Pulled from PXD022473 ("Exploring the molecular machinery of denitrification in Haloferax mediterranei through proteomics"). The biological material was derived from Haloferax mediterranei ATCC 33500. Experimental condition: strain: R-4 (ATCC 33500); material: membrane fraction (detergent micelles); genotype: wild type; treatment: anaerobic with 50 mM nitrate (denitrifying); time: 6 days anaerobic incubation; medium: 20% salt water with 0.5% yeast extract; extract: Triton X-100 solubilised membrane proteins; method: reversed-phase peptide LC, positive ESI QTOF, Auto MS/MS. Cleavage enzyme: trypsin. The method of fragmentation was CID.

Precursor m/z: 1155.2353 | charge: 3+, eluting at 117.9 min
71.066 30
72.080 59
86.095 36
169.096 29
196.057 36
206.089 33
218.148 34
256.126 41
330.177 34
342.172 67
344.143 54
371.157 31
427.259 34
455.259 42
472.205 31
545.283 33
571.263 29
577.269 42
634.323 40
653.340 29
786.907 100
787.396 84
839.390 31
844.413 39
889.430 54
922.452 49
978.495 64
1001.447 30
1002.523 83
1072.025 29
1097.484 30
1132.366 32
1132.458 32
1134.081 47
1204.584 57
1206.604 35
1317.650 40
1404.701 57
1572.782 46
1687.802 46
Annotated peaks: y_16^2 = 786.907; y_10 = 1002.523; b_3 = 342.172; b_8 = 978.495; Imm-V = 72.080; y_12 = 1204.584; y_14 = 1404.701; int(VED) = 344.143; y_19^2 = 922.452; y_16 = 1572.782; y_17 = 1687.802; b_4 = 455.259; int(PAS) = 256.126; y_13 = 1317.650; y_6 = 634.323; y_17^2 = 844.413; Imm-L/I = 86.095; b_10 = 1206.604; y_2 = 218.148; y_11^2 = 545.283; int(PA) = 169.096
Candidate sequences:
* LNNLFYNVEVVEDAGVDPASIDSPSALVDAMAK (prob. 90%)
Mods: none
Chemical formula: C152H239N37O53S
Error: -0.7 ppm
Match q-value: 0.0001
Protein: Carbohydrate ABC transporter substrate-binding protein (HFX_2896, I3R8K6)
Order not shown by the fragments: L1-N3, F5-V8, E9-V10, V11-A14, G15-V16, P18-A19, P24-L27, V28-M31, A32-K33